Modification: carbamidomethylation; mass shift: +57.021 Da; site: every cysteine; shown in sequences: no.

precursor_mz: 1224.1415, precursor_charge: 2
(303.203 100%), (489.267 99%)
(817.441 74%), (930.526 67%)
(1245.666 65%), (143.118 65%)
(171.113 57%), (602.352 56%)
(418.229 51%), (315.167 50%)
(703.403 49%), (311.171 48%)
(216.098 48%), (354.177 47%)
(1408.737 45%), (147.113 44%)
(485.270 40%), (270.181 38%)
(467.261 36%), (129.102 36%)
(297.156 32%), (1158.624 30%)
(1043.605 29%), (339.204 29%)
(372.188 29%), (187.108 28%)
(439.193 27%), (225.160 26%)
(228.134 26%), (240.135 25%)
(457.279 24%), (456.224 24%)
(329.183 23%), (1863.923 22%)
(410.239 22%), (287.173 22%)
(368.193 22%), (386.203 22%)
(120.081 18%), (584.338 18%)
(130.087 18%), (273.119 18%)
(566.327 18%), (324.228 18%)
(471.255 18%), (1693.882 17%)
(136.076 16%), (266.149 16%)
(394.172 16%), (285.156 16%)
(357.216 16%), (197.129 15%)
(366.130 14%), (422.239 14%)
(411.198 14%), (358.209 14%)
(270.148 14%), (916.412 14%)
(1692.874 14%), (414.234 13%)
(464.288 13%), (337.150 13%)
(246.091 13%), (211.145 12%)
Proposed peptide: GIVSAGVGNGNLYSDILNTLADGVK (99%)
Mods: none | Molecular formula: C106H175N29O37 | Calculated monoisotopic mass: 2446.2704 Da | Error: -0.8 ppm | Bond coverage: 18 of 24 | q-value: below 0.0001 | Neutral mass: 2446.268 Da
Peak identities: 303.20 y3 | 489.27 y5 | 817.44 y8 | 930.53 y9 | 1245.67 y12 | 143.12 a2 | 171.11 b2 | 602.35 y6 | 418.23 y4 | 315.17 int. VSAG | 703.40 y7 | 311.17 int. LNT-18 | 216.10 int. NT | 1408.74 y13 | 147.11 y1 | 485.27 b6 | 270.18 b3 | 467.26 b6-18 | 129.10 y1-18 | 1158.62 y11 | 1043.61 y10 | 339.20 b4-18 | 187.11 int. VS | 228.13 int. NL | 457.28 a6 | 329.18 int. LNT | 1863.92 y18 | 410.24 b5-18 | 584.34 b7 | 130.09 y1-17 | 566.33 b7-18 | 471.26 y5-18 | 1693.88 y16 M+1 | 136.08 imm. Y | 285.16 int. GNL | 357.22 b4 | 366.13 int. YSD | 1692.87 y16

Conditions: Organisms in this study: Candida albicans and Proteus mirabilis HI4320. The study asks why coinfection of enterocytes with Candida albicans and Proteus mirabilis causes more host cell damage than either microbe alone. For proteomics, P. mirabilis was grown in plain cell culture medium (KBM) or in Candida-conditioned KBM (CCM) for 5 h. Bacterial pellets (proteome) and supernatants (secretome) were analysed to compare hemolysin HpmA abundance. Experimental condition: strain: HI4320; medium: KBM cell culture medium; treatment: none (unconditioned medium); time: 5 h. The digest was prepared with trypsin. Note that the instrument was Q Exactive HF.